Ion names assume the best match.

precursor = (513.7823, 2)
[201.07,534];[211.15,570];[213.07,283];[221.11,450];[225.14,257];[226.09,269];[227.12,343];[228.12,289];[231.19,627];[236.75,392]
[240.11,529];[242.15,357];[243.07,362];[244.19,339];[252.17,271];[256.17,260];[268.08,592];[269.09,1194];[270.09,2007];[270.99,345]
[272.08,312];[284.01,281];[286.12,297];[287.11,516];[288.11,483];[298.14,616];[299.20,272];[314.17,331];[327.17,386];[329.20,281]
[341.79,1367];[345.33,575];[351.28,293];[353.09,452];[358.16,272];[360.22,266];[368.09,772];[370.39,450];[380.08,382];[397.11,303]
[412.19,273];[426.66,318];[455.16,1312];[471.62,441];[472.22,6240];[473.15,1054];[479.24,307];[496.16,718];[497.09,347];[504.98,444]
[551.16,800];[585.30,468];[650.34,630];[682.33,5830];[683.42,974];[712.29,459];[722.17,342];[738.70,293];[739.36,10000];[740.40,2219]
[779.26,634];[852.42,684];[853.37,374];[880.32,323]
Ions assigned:
- 472.22: y4
- 585.30: y5
- 682.33: y6
- 341.79: y6^2
- 739.36: y7
- 286.12: y2-18
- 287.11: y2-17
- 358.16: y3-17
- 455.16: y4-17
- 270.09: b3-18
- 327.17: b4-18
- 473.15: y4 iso1
- 683.42: y6 iso1
- 740.40: y7 iso1
Candidate sequences:
* SSIGPIPAER (99%)
Formula: C44H75N13O15 | Monoisotopic mass: 1025.5506 Da | Mass error: -0.5 ppm | Bonds covered: 4 of 9 | Protein match: Polyketide synthase PksJ (pksJ, P40806) | Protein's organism: Bacillus subtilis

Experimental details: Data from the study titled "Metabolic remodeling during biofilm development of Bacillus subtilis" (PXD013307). The sample is from Bacillus subtilis subsp. subtilis NCIB 3610 = ATCC 6051 = DSM 10. Peptides were produced with trypsin as the protease. Peptides were fragmented with HCD. Fragment tolerance: 0.5 m/z.